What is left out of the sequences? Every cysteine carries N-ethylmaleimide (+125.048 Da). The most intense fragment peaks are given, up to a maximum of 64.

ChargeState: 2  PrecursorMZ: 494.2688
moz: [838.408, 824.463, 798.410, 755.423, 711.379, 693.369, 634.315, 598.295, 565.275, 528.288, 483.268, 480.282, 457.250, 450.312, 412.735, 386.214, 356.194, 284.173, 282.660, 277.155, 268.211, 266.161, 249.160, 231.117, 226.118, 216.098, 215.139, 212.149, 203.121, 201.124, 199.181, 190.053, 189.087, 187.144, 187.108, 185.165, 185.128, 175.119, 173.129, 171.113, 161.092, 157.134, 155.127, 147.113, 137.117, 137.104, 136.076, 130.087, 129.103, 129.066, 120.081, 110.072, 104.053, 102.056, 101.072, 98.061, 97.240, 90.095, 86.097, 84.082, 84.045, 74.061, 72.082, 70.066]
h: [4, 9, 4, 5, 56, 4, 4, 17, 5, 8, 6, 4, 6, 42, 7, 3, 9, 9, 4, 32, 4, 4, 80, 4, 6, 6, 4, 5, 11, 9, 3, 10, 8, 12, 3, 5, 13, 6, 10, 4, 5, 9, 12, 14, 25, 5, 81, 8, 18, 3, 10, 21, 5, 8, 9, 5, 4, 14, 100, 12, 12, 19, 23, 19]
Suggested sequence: YLLDQAHK
Confidence in the match: 0.99
Modifications: none
Elemental formula: C45H70N12O13
Calculated monoisotopic mass: 986.5185 Da
Bonds covered: 6 of 7
Protein match: Serine/threonine-protein kinase minibrain (mnb, P49657)
Location: 388-395
Measured neutral mass: 986.523 Da
What each peak is:
mz,ion
147.113,y_1 +K
284.173,y_2 +H
483.268,y_4 +QA
598.295,y_5 +D
711.379,y_6 +L
356.194,y_6^2+
824.463,y_7 +L
412.735,y_7^2+
277.155,b_2 +YL
129.103,y_1-H2O
130.087,y_1-NH3
266.161,y_2-H2O
693.369,y_6-H2O
249.160,a_2
84.045,imm. Q-NH3
84.082,imm. K-NH3
86.097,imm. L/I
101.072,imm. Q
110.072,imm. H
136.076,imm. Y

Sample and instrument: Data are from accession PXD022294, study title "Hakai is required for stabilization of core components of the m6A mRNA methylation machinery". Species sampled: Drosophila melanogaster. Sample conditions: strain: S2R+; material: cells; silac mix: Hakai knockdown (heavy) vs lacZ control knockdown (light), forward. Enzyme used for proteolysis: trypsin. Tandem mass spectra were obtained on Q Exactive Plus by means of HCD fragmentation.